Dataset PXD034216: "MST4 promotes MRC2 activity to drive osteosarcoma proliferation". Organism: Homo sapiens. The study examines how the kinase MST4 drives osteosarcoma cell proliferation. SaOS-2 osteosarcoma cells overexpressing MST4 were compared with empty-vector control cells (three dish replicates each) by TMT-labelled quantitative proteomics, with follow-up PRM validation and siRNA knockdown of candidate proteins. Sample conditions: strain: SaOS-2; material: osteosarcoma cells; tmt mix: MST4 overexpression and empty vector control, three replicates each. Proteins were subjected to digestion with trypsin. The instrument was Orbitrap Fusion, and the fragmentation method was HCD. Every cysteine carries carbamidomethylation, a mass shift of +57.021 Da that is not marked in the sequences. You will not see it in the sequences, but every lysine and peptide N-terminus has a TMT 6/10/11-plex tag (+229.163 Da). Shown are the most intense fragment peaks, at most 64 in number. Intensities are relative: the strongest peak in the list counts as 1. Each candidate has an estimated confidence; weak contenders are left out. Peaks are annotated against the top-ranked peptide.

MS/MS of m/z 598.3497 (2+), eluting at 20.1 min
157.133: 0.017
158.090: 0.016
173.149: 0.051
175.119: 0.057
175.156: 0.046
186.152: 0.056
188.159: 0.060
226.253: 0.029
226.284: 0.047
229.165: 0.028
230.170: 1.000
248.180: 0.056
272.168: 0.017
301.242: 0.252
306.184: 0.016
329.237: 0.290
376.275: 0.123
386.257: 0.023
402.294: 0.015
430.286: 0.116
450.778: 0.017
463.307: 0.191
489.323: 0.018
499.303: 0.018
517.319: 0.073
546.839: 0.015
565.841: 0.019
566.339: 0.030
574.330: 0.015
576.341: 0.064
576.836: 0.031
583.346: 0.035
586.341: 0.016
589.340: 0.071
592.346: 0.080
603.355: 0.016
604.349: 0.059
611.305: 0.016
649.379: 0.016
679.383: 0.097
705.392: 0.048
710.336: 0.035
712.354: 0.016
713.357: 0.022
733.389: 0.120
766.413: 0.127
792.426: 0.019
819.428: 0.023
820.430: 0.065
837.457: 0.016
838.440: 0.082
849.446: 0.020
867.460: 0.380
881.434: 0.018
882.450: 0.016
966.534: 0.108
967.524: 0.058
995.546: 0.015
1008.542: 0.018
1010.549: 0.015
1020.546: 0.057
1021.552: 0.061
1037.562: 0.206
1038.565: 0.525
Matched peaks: intact tag at 230.170; a1 at 301.242; b1 at 329.237; y1 at 376.275; a2 at 402.294; b2 at 430.286; y2 at 463.307; a3 at 489.323; b3-H2O at 499.303; b3 at 517.319; b4-H2O at 586.341; parent-H2O(2+) at 589.340; y3 at 592.346; b4 at 604.349; y4 at 679.383; a5 at 705.392; b5 at 733.389; y5 at 766.413; a6 at 792.426; b6 at 820.430; y6-H2O at 849.446; y6 at 867.460
ID: VTSSESK - 0.99
Modifications: only the fixed ones; Chemical formula: C45[13C]8H92N10[15N]2O18; Explained intensity: 61%; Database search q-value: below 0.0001; Source protein: Sacsin (SACS, Q9NZJ4); Stretches of unproven order: none